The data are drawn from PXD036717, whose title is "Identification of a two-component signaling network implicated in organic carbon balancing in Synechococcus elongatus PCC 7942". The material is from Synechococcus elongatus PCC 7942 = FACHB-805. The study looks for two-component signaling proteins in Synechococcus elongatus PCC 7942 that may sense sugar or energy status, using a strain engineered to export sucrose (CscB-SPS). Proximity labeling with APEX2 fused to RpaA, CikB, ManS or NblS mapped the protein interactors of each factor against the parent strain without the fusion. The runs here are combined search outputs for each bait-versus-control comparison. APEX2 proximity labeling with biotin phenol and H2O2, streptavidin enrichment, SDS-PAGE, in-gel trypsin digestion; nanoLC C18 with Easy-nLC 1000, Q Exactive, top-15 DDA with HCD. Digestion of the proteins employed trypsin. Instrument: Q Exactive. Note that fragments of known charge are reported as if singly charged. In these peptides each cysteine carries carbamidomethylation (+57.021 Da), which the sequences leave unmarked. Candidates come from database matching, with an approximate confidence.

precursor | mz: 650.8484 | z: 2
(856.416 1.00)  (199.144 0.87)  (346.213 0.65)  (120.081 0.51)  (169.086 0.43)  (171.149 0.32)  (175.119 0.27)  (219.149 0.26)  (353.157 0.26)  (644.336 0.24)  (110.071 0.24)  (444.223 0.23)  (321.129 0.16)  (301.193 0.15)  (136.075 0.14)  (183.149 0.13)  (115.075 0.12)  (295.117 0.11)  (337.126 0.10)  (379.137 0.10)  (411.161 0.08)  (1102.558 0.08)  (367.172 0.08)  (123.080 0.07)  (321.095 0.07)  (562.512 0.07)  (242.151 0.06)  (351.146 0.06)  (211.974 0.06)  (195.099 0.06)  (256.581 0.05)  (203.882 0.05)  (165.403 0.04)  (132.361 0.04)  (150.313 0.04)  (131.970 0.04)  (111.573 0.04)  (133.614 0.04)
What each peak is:
| m/z | ion |
|---|---|
| 175.12 | y1 +R |
| 444.22 | y4 +PGD |
| 644.34 | y6 +TV |
| 856.42 | y8 +PD |
| 1102.56 | y10 +FV |
| 199.14 | b2 +VV |
| 346.21 | b3 +F |
| 171.15 | a2 |
| 120.08 | immonium F |
ID: VVFVPDTVPGDR
Est. probability: 0.99
PTMs: none
Chemical formula: C59H93N15O18
Monoisotopic mass: 1299.6823 Da
Error: -0.0 ppm
Intensity explained: 57%
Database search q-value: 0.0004
Neutral mass: 1299.682 Da